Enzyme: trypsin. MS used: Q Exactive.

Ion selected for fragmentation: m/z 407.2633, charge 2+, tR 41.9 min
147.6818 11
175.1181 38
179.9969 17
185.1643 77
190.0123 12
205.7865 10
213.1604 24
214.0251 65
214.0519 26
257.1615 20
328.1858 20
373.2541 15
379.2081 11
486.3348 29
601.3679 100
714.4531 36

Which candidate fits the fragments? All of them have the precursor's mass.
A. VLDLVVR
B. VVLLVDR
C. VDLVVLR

VLDLVVR (A). Totals of matched b and y ions: 7 for A, 2 for B and 4 for C.

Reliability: 0.99
Fragment assignments: [(175.1181, "y1"), (373.2541, "y3"), (486.3348, "y4"), (601.3679, "y5"), (714.4531, "y6"), (213.1604, "b2"), (328.1858, "b3"), (257.1615, "y2-NH3"), (185.1643, "a2")]